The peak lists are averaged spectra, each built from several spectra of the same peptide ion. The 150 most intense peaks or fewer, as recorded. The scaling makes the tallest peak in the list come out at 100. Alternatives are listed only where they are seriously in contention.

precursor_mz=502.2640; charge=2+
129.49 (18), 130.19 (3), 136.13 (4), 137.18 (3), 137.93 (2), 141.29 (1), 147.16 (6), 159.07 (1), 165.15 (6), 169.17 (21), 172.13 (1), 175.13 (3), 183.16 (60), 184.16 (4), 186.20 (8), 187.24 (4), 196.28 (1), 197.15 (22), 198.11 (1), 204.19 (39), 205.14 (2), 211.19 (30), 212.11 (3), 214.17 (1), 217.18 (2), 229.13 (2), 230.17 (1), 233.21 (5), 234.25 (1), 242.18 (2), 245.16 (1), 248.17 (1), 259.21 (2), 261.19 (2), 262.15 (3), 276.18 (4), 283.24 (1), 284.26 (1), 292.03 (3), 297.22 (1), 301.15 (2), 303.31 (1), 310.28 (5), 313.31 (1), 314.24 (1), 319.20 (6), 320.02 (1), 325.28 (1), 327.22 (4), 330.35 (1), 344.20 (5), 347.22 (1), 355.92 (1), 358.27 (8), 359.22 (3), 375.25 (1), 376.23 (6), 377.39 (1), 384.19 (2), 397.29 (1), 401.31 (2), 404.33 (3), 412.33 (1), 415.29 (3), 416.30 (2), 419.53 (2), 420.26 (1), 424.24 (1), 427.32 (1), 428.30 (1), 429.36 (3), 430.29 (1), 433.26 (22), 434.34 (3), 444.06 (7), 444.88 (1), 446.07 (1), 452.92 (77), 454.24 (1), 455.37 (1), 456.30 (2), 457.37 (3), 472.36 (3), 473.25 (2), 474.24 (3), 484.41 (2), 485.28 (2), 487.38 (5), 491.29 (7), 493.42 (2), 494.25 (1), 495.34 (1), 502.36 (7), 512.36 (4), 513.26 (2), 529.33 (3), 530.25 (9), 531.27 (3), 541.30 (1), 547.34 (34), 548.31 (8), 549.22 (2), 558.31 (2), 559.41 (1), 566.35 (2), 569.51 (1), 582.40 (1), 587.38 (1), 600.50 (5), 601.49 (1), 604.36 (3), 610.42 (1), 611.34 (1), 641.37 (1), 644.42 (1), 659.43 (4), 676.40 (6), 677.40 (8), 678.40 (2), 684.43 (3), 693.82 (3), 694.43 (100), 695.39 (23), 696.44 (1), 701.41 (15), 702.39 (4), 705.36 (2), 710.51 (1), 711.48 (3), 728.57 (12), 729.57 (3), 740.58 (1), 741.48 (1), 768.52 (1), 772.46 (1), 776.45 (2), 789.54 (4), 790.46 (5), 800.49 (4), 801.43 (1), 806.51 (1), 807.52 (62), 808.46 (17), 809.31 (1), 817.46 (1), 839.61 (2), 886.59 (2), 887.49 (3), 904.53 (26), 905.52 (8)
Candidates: {"VPLFNGGDGK": 0.99}
Molecular formula: C45H70N12O14
Calculated monoisotopic mass: 1002.5134 Da
Explained intensity: 60%
Residues whose order the peaks leave open: none
Fragment assignments: 147.16 y1; 204.19 y2; 319.20 y3; 376.23 y4; 433.26 y5; 547.34 y6; 694.43 y7; 807.52 y8; 904.53 y9; 452.92 y9++; 197.15 b2; 310.28 b3; 457.37 b4; 800.49 b8; 130.19 y1-NH3; 186.20 y2-H2O; 358.27 y4-H2O; 415.29 y5-H2O; 529.33 y6-H2O; 530.25 y6-NH3; 676.40 y7-H2O; 677.40 y7-NH3; 789.54 y8-H2O; 790.46 y8-NH3; 887.49 y9-NH3; 169.17 a2; 429.36 a4; 377.39 y4 isotope; 434.34 y5 isotope; 531.27 y6-NH3 isotope; 548.31 y6 isotope; 678.40 y7-NH3 isotope; 695.39 y7 isotope; 801.43 b8 isotope; 808.46 y8 isotope; 905.52 y9 isotope

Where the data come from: The biological material was derived from Zea mays. Ion dissociation was performed by HCD. MS2 resolution: low (0.5 m/z tolerance).